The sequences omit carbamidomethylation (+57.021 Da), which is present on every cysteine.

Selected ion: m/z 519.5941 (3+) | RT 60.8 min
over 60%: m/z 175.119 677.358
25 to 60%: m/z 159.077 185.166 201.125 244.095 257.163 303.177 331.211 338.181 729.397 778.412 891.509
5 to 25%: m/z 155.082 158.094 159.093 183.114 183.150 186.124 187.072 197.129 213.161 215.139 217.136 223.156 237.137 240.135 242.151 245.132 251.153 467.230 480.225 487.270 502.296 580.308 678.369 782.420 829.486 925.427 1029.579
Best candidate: GEDQVHLTPIEYR (prob. 0.99)
PTMs: none
Calculated mass: 1555.7631 Da
Intensity explained: 54%
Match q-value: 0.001
Organism: Cupriavidus metallidurans
Residues whose order the peaks leave open: G1-E2, D3-H6
Annotated peaks: 158.09 = y(1)-NH3, 159.08 = a(2), 175.12 = y(1), 187.07 = b(2), 197.13 = internal LT-H2O, 215.14 = internal LT, 223.16 = internal HL-CO, 237.14 = internal VH, 244.10 = internal DQ, 251.15 = internal HL, 338.18 = y(2), 467.23 = y(3), 480.23 = b(9)-H2O(2+), 580.31 = y(4), 677.36 = y(5), 778.41 = y(6), 891.51 = y(7)

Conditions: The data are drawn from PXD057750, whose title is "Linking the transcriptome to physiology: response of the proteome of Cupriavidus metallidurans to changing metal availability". Sample: Cupriavidus metallidurans CH34. Digest: trypsin. The instrument in this experiment was Orbitrap Exploris 480; ions were fragmented by HCD.